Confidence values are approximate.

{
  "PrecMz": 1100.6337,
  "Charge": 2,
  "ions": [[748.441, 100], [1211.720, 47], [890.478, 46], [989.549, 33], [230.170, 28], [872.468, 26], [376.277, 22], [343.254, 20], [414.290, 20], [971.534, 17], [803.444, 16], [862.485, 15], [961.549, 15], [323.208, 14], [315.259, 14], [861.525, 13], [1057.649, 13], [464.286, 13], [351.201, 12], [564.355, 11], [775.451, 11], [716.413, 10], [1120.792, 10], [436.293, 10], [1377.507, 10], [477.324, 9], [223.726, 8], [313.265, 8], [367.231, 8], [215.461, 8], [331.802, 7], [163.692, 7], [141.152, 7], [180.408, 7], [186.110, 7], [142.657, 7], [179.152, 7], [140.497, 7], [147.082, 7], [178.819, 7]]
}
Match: [TMT6plex]-LASTNSSVPGPVLPSSTK[TMT6plex] (secure, 99%)
Theoretical neutral mass: 2199.2516 Da; Source protein: Treacle ribosome biosis factor 1 (TCOF1, A0A8C0M5L2); Location: 107-124; Protein's organism: Canis lupus; Measured neutral mass: 2199.253 Da; Order not fixed by the main ion series: S3-N5, P9-G10, P11-V12, P14-S15
What each peak is:
  376.277 y1
  477.324 y2
  564.355 y3
  748.441 y5
  861.525 y6
  1057.649 y8
  1211.720 y10
  343.254 b1
  414.290 b2
  716.413 b5
  803.444 b6
  890.478 b7
  989.549 b8
  872.468 b7-H2O
  971.534 b8-H2O
  315.259 a1
  775.451 a6
  862.485 a7
  961.549 a8
  351.201 int(VPGP)
  367.231 int(GPVL)
  464.286 int(PGPVL)
  230.170 whole tag

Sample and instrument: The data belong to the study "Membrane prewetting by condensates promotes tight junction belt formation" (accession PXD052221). Sample species: Canis lupus familiaris. The sample: strain: MDCK-II. Protease used: trypsin. MS used: Orbitrap Fusion Lumos.